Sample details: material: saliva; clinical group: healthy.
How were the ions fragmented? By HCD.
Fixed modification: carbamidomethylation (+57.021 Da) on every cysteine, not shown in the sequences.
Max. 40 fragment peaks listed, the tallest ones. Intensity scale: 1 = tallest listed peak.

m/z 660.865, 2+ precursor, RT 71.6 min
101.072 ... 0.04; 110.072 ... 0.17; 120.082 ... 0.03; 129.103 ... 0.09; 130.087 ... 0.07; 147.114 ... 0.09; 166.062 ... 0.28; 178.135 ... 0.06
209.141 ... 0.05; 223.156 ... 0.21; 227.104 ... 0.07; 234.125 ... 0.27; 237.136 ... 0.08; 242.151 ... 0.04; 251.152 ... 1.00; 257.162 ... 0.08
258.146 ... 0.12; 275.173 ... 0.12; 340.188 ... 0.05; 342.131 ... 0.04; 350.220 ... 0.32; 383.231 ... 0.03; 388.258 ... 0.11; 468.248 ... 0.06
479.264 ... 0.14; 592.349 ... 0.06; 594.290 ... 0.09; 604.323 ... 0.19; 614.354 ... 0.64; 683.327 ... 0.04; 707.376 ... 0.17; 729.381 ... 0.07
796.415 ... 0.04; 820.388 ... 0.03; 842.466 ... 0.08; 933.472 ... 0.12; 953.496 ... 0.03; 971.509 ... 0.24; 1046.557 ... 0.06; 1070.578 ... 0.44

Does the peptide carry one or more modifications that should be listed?
No.

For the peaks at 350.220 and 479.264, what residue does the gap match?
The spacing of 129.044 matches glutamate (E), whose residue mass is 129.043.

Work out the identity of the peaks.
immonium Q (101.07); immonium H (110.07); y1-H2O (129.10); y1-NH3 (130.09); y1 (147.11); int. HV-CO (209.14); a2 (223.16); int. PE (227.10); int. HV (237.14); int. IQ (242.15); b2 (251.15); y2-H2O (257.16); y2-NH3 (258.15); y2 (275.17); int. PEI (340.19); int. DPE (342.13); b3 (350.22); y3 (388.26); int. PEIQ (468.25); b4 (479.26); b5 (592.35); y10^2 (604.32); y5 (614.35); b6 (707.38); y6 (729.38); y7 (842.47); b8 (933.47); y8-H2O (953.50); y8 (971.51); b9 (1046.56); y9 (1070.58)

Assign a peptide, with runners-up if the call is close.
1. LHVEIDPEIQK (prob. 0.99)

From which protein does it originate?
Keratin, type II cytoskeletal 4 (KRT4, P19013), residues 122 to 132.